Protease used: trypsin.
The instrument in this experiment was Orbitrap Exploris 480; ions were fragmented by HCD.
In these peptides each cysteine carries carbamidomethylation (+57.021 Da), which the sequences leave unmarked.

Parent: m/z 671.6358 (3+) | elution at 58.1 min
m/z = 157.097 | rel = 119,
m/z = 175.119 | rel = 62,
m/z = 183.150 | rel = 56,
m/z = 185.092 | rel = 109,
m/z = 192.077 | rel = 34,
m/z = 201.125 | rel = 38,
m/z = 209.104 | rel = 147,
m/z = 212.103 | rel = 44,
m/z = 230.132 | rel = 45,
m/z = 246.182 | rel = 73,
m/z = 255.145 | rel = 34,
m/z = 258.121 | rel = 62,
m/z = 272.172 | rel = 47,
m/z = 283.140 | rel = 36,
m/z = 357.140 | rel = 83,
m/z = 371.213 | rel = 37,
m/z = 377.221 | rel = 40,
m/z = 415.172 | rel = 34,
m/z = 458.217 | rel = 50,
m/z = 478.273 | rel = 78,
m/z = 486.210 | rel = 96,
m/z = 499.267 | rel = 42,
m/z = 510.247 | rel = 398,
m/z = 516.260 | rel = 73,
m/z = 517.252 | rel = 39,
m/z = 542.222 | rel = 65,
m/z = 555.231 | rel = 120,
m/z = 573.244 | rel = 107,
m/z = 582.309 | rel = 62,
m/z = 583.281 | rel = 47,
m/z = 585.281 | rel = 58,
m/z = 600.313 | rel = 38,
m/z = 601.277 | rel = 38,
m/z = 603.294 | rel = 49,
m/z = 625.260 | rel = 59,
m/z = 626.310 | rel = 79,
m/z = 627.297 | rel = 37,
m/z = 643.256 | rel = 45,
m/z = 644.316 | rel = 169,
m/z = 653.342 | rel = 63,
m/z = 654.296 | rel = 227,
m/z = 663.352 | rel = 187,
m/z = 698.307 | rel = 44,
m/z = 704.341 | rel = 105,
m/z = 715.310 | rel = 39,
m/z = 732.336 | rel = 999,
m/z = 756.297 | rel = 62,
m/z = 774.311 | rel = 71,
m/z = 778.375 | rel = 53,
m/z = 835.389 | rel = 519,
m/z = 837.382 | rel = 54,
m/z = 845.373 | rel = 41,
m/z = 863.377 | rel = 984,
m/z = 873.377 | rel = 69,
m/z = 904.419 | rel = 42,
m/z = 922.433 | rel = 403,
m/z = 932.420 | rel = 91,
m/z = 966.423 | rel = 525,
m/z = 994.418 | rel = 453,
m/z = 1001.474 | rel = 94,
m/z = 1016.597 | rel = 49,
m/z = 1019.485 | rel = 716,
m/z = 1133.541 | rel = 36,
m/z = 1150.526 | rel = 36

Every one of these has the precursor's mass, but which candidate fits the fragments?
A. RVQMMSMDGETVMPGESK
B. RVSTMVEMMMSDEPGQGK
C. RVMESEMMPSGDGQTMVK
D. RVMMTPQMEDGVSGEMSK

Chosen: C (RVMESEMMPSGDGQTMVK). In terms of matched b and y ions, the counts are 1 for A, 0 for B, 14 for C and 0 for D.

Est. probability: 99%
Annotated peaks:
157.097	internal-PS-CO
185.092	internal-PS
246.182	y2
357.140	internal-PSGD
377.221	y3
478.273	y4
510.247	y10++
516.260	b4
542.222	internal-PSGDGQ
585.281	b5-H2O
603.294	b5
663.352	y6
704.341	a6
715.310	b6-NH3
732.336	b6
778.375	y7
845.373	b7-H2O
863.377	b7
904.419	y9-H2O
922.433	y9
966.423	a8
994.418	b8
1001.474	y10-H2O
1019.485	y10
1150.526	y11